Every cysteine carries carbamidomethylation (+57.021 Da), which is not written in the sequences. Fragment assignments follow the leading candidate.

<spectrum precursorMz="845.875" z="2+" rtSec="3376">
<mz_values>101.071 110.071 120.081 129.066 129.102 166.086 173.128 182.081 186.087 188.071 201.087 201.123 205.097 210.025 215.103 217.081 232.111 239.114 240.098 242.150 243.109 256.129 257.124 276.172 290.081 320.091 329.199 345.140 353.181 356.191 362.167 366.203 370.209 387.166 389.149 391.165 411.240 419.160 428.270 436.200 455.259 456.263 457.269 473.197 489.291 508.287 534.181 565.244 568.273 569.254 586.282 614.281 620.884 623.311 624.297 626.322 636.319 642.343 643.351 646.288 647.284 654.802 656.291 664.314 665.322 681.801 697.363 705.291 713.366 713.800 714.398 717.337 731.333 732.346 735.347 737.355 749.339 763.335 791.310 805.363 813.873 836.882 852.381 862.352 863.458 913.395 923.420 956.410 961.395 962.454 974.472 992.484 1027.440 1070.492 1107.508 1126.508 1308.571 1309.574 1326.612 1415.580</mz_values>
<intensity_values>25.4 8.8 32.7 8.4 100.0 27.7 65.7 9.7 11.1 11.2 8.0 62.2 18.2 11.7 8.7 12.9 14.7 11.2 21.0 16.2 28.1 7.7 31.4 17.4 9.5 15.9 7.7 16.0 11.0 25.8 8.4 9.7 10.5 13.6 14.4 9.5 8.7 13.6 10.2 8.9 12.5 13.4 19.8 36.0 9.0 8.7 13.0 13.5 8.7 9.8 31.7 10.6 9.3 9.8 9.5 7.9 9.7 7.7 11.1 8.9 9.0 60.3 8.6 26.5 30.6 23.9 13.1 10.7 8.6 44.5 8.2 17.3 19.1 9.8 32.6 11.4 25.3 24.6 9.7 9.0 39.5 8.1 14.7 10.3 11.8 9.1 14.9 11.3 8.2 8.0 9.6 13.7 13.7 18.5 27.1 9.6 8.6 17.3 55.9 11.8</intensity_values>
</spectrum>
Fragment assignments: y1 +F at 166.086, y8 at 956.410, y9 +A at 1027.440, y10 +V at 1126.508, y12 +CE at 1415.580, b2 +KF at 276.172, b3 +C at 436.200, b4 +E at 565.244, b5 +V at 664.314, b6 +A at 735.347, b8 +KE at 992.484, b9 +N(deam) at 1107.508, b11++ +GM(ox) at 656.291, b12++ +D at 713.800, b13++ +V at 763.335, y3-H2O at 362.167, b5-NH3 at 647.284, b6-H2O at 717.337, b8-H2O at 974.472, b12-NH3++ at 705.291, a5 at 636.319, prec-CH4SO++ at 813.873, prec-H2O++ at 836.882, internal N(deam)GM(ox) at 320.091, internal CEV at 389.149, internal GM(ox)DV at 419.160, imm. F at 120.081
Leading candidate: KFCEVAKEN(deam)GM(ox)DVF (confidence 99%)
Formula: C73H111N17O25S2 | Calculated monoisotopic mass: 1689.7378 Da | From protein: Pyruvate carboxylase, mitochondrial (PC, P11498) | Residues: 661-674 | Species: Homo sapiens

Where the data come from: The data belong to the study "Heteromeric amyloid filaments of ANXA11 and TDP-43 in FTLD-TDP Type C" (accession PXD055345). The origin of the sample is Homo sapiens. Experimental condition: material: prefrontal cortex, sarkosyl-insoluble filament extract; clinical group: FTLD-TDP type C; extract: sarkosyl-insoluble, chymotrypsin digest; fraction: 1. enzyme=chymotrypsin. The instrument in this experiment was Q Exactive Plus; ions were fragmented by HCD.